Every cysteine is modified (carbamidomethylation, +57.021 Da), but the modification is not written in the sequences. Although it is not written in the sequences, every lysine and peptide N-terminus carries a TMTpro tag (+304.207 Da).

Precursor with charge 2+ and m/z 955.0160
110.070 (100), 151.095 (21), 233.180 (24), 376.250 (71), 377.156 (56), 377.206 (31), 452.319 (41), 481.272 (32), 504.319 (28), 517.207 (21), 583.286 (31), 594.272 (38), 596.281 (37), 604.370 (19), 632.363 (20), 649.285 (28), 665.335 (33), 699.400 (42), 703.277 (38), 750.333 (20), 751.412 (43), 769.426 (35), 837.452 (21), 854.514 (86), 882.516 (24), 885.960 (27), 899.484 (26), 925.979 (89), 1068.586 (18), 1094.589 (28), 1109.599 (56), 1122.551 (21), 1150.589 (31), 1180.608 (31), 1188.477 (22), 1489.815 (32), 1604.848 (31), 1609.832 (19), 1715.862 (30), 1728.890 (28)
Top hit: AQQHIETCWK, probability 98%
Mods: only the fixed ones
Elemental formula: C72[13C]14H135N19[15N]4O23S
Calculated monoisotopic mass: 1908.0173 Da
Mass error: +0.1 ppm
Intensity explained: 32%
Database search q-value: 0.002
Source protein: Formin-binding protein 1 (FNBP1, Q96RU3)
Species: Homo sapiens
Explained peaks:
m/z 110.070: immonium H
m/z 376.250: b1
m/z 504.319: b2
m/z 604.370: a3
m/z 632.363: b3
m/z 751.412: b4-18
m/z 769.426: b4
m/z 854.514: a5
m/z 882.516: b5
m/z 1094.589: b7-18

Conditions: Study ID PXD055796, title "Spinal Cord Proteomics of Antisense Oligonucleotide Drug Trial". Derived from Homo sapiens. Sample details: run type: fraction series; material: spinal cord tissue; extract: high-pH reversed-phase peptide fraction; fraction: 86. Digest: trypsin. Spectra were acquired by HCD fragmentation; the instrument was Orbitrap Astral.